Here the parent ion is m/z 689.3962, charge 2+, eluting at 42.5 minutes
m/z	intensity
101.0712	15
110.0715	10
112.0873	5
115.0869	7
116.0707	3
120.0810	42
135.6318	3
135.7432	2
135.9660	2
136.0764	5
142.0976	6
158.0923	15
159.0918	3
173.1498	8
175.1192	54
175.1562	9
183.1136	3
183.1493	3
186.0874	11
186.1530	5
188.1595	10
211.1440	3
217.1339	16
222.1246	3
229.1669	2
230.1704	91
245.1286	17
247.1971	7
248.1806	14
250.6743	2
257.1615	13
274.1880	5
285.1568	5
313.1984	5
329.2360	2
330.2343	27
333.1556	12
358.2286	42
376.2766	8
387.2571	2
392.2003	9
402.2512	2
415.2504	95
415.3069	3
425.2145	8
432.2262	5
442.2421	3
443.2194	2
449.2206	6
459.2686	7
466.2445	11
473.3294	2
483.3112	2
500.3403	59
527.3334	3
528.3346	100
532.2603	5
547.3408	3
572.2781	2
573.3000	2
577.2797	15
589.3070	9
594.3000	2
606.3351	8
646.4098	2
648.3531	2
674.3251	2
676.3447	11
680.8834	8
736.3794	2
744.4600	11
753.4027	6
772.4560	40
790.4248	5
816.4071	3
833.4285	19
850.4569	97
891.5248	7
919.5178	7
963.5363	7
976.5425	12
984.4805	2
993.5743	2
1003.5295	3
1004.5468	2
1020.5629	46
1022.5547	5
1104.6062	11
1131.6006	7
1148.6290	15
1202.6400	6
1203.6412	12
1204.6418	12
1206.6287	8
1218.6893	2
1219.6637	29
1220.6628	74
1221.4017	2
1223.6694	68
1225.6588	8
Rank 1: (+229.16)-QGIPFFGQVR 0.99
Mass error: +0.8 ppm
Intensity explained: 69%
Bond coverage: 9 of 9
Species: Homo sapiens
Observed mass: 1376.778 Da
Order taken from the database: none
Ions assigned: 101.0712 [immonium Q], 112.0873 [immonium R-NH3], 120.0810 [immonium F], 158.0923 [y1-NH3], 175.1192 [y1], 183.1493 [int(IP-CO)], 186.0874 [int(GQ)], 211.1440 [int(IP)], 217.1339 [int(PF-CO)], 230.1704 [cleaved tag], 245.1286 [int(PF)], 257.1615 [y2-NH3], 274.1880 [y2], 285.1568 [int(GQV)], 330.2343 [a1], 333.1556 [int(FGQ)], 358.2286 [b1], 387.2571 [a2], 392.2003 [int(PFF)], 402.2512 [y3], 415.2504 [b2], 432.2262 [int(FGQV)], 442.2421 [y4-NH3], 449.2206 [int(PFFG)], 459.2686 [y4], 500.3403 [a3], 528.3346 [b3], 577.2797 [int(PFFGQ)], 589.3070 [y5-NH3], 606.3351 [y5], 676.3447 [int(PFFGQV)], 680.8834 [p-NH3 2+], 736.3794 [y6-NH3], 744.4600 [a5], 753.4027 [y6], 772.4560 [b5], 833.4285 [y7-NH3], 850.4569 [y7], 891.5248 [a6], 919.5178 [b6], 963.5363 [y8], 976.5425 [b7], 1003.5295 [y9-NH3], 1020.5629 [y9], 1104.6062 [b8]

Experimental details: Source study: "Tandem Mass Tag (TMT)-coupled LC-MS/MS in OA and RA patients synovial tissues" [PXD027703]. Species: Homo sapiens. Sample conditions: run type: fraction series; material: synovial tissue; mixed groups: rheumatoid arthritis pools and osteoarthritis pools; extract: high pH reversed-phase peptide fraction. Digestion: trypsin. Spectra from Q Exactive, fragmentation method HCD.